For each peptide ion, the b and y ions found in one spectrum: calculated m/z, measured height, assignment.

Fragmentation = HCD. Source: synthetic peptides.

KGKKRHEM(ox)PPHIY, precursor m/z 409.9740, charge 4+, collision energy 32
182.081	100	y(1)+
186.124	3	b(2)+
288.844	1	b(7)+++
295.165	43	y(2)+
299.711	2	b(5)++
313.668	9	y(5)++
314.219	2	b(3)+
337.855	16	b(8)+++
368.240	10	b(6)++
370.206	20	b(9)+++
402.557	7	b(10)+++
432.224	12	y(3)+
432.762	9	b(7)++
448.244	26	b(11)+++
485.938	2	b(12)+++
503.598	20	y(12)+++
506.279	29	b(8)++
529.277	19	y(4)+
554.806	13	b(9)++
603.332	16	b(10)++
626.330	39	y(5)+
662.335	1	y(10)++
671.862	19	b(11)++
1011.552	2	b(8)+

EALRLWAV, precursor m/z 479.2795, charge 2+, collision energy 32
118.086	100	y(1)+
189.123	61	y(2)+
201.087	9	b(2)+
420.740	11	b(7)++
470.272	24	b(4)+
583.356	19	b(5)+
644.388	19	y(5)+
757.472	47	y(6)+
769.436	51	b(6)+
828.509	14	y(7)+
840.473	56	b(7)+

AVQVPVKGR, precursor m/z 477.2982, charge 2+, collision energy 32
171.113	13	b(2)+
175.119	7	y(1)+
232.140	2	y(2)+
278.682	9	y(5)++
299.171	40	b(3)+
328.216	2	y(6)++
360.235	2	y(3)+
392.245	5	y(7)++
398.240	3	b(4)+
441.780	3	y(8)++
459.304	2	y(4)+
556.357	100	y(5)+
655.425	23	y(6)+
783.484	25	y(7)+

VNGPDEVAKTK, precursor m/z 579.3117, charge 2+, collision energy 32
147.113	39	y(1)+
214.119	44	b(2)+
248.160	60	y(2)+
271.140	18	b(3)+
376.255	43	y(3)+
444.245	56	y(8)++
447.293	61	y(4)+
472.756	72	y(9)++
529.777	45	y(10)++
546.361	41	y(5)+
790.430	42	y(7)+
887.483	56	y(8)+
944.505	100	y(9)+
1058.548	24	y(10)+

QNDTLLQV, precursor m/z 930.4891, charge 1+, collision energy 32
243.109	39	b(2)+
358.136	100	b(3)+
459.183	52	b(4)+
572.267	57	b(5)+
685.352	25	b(6)+

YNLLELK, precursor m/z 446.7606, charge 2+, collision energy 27
147.113	29	y(1)+
260.197	44	y(2)+
278.114	63	b(2)+
389.239	26	y(3)+
391.198	9	b(3)+
502.324	49	y(4)+
615.408	100	y(5)+
633.324	3	b(5)+
729.451	76	y(6)+

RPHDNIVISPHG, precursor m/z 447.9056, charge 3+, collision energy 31
196.114	5	b(3)++
213.098	56	y(2)+
253.627	33	b(4)++
254.161	35	b(2)+
310.151	91	y(3)+
310.649	100	b(5)++
367.191	27	b(6)++
391.220	11	b(3)+
397.183	36	y(4)+
416.725	10	b(7)++
473.267	2	b(8)++
506.247	22	b(4)+
510.267	52	y(5)+
544.778	3	y(10)++
609.336	43	y(6)+
620.290	91	b(5)+
722.420	3	y(7)+
733.374	49	b(6)+
832.442	13	b(7)+
836.462	2	y(8)+

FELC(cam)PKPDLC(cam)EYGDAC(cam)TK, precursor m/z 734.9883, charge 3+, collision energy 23
277.118	71	b(2)+
390.202	23	b(3)+
407.674	16	y(7)++
479.228	10	y(4)+
550.233	29	b(4)+
550.776	6	b(9)++
552.210	19	y(9)++
594.255	10	y(5)+
630.791	16	b(10)++
651.277	61	y(6)+
695.312	29	b(11)++
714.792	6	y(12)++
776.844	10	b(12)++
778.840	6	y(13)++
814.340	45	y(7)+
827.366	100	y(14)++
862.868	3	b(14)++
898.387	3	b(15)++
907.381	55	y(15)++
943.383	29	y(8)+
963.923	81	y(16)++
987.460	3	b(8)+
1028.445	10	y(17)++
1028.926	10	b(17)++
1100.544	10	b(9)+
1103.413	6	y(9)+
1389.618	6	b(11)+

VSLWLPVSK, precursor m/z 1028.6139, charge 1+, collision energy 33
187.108	2	b(2)+
234.145	32	y(2)+
300.192	6	b(3)+
333.213	6	y(3)+
430.266	100	y(4)+
486.271	19	b(4)+
543.350	16	y(5)+
599.355	10	b(5)+
696.408	2	b(6)+
729.429	4	y(6)+

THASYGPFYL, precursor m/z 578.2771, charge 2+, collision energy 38
132.102	18	y(1)+
239.114	41	b(2)+
295.165	27	y(2)+
309.138	1	b(6)++
310.151	34	b(3)+
357.664	1	b(7)++
397.183	17	b(4)+
431.198	1	b(8)++
560.246	9	b(5)+
617.268	100	b(6)+
714.321	6	b(7)+
861.389	18	b(8)+
1024.452	1	b(9)+

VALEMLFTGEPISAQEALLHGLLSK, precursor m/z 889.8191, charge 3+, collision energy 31
147.113	8	y(1)+
171.113	33	b(2)+
234.145	17	y(2)+
284.197	30	b(3)+
347.229	12	y(3)+
413.239	26	b(4)+
517.334	32	y(5)+
544.280	12	b(5)+
654.393	49	y(6)+
657.364	11	b(6)+
683.888	17	y(13)++
767.477	19	y(7)+
788.956	100	y(15)++
880.561	9	y(8)+
881.989	23	y(17)++
932.512	23	y(18)++
951.599	23	y(9)+
1006.047	27	y(19)++
1062.589	13	y(20)++
1080.641	20	y(10)+
1128.109	8	y(21)++
1208.700	17	y(11)+
1279.737	19	y(12)+
1366.769	51	y(13)+
1576.906	46	y(15)+

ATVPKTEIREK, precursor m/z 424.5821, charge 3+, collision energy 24
147.113	2	y(1)+
173.092	10	b(2)+
273.174	5	y(4)++
452.267	4	y(7)++
500.793	100	y(8)++
545.341	2	y(4)+
550.327	50	y(9)++
563.317	2	b(10)++
600.851	20	y(10)++
727.398	1	b(7)+
775.431	6	y(6)+
903.526	1	y(7)+